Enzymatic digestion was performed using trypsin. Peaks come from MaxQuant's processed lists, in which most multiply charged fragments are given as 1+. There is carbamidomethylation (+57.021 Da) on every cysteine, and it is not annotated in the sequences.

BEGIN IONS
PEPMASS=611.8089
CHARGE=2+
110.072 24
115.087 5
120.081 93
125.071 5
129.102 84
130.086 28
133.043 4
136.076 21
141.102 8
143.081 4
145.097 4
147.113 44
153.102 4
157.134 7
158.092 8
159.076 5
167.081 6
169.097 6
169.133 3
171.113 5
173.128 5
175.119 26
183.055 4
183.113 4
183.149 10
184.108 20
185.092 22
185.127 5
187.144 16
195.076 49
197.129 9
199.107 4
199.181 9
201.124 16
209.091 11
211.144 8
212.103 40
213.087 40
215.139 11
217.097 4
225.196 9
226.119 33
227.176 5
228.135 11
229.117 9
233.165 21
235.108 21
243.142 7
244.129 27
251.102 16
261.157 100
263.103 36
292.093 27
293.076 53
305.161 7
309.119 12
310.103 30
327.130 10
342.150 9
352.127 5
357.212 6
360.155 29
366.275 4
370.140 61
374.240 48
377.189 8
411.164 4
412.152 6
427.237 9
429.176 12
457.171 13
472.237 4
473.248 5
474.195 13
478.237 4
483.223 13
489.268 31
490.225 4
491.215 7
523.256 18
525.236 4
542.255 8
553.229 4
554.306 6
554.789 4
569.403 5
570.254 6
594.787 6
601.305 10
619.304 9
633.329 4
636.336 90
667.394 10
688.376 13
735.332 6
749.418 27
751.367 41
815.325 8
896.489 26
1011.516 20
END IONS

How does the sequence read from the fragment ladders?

Given a precursor m/z of 611.8089 and a charge of 2+, the neutral mass equals 1221.603 Da.

y series from the C-terminal end, starting value H2O + H+ (19.018):
y1 147.113: +128.095 = K
y2 261.157: +114.044 = N
y3 374.240: +113.083 = L/I
y4 489.268: +115.028 = D
y5 636.336: +147.068 = F
y6 749.418: +113.082 = L/I
y7 896.489: +147.071 = F
y8 1011.516: +115.027 = D
Last y -> MH+ (whole peptide): 211.09 = possibly N + P

b series, N-terminal end first, starting from the mass of a proton (1.007):
b2 212.103: +211.096 = possibly N + P
b3 327.130: +115.027 = D
b4 474.195: +147.065 = F

Result: [211.096]DFLFDLNK, incomplete where a mass is shown. Any L could be I.

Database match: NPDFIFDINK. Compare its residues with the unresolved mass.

NP weighs 211.096, for the gap of 211.096.
Calculated mass 1221.603 Da; observed 1221.603 Da.

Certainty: confident
Marked peaks: 120.081: F immonium, 129.102: y1-H2O, 130.086: y1-NH3, 147.113: y1, 184.108: a2, 185.092: internal PD-CO, 195.076: b2-NH3, 201.124: internal DI-CO, 212.103: b2, 213.087: internal PD, 228.135: internal IN, 229.117: internal DI, 235.108: internal DF-CO, 244.129: y2-NH3, 261.157: y2, 263.103: internal DF, 309.119: b3-H2O, 310.103: b3-NH3, 327.130: b3, 357.212: y3-NH3, 360.155: internal PDF, 374.240: y3, 457.171: b4-NH3, 472.237: y4-NH3, 474.195: b4, 489.268: y4, 523.256: internal DFIF, 554.789: y9++, 570.254: b5-NH3, 619.304: y5-NH3, 636.336: y5, 735.332: internal PDFIFD, 749.418: y6, 896.489: y7, 1011.516: y8